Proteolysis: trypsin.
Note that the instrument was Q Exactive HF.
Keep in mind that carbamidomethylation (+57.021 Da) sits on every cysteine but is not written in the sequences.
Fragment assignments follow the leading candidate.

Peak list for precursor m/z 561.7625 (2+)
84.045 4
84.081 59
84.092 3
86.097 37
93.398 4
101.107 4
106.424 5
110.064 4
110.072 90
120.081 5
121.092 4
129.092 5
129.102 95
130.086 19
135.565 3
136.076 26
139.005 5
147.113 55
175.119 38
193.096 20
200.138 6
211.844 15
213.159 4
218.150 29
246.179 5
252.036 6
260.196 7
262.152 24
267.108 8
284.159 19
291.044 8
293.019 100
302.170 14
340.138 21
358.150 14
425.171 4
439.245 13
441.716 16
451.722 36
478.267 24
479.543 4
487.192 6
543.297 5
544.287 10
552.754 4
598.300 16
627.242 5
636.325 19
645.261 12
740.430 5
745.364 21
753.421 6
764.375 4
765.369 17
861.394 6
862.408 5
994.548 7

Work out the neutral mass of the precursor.
That works out to 1121.510 Da: (m/z − 1.00728) × 2.

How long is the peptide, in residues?
10 residues.

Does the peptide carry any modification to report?
No.

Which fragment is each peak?
147.113 is y(1), 218.150 is y(2), 478.267 is y(4), 636.325 is y(6), 765.369 is y(7), 451.722 is y(8) 2+, 358.150 is b(3), 487.192 is b(4), 645.261 is b(6), 129.102 is y(1)-H2O, 130.086 is y(1)-NH3, 200.138 is y(2)-H2O, 340.138 is b(3)-H2O, 627.242 is b(6)-H2O, 193.096 is a(2), 552.754 is precursor-H2O 2+, 84.045 is E-H2O immonium, 84.081 is K-NH3 immonium, 101.107 is K immonium, 110.072 is H immonium, 136.076 is Y immonium

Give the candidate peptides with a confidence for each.
#1 GYHESAPYAK	very strong

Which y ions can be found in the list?
y1, y2, y4, y6, y7 and y8.

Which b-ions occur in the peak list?
b3, b4 and b6.

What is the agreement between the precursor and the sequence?
Referenced to the computed m/z of 561.7644, the error is -3.3 ppm.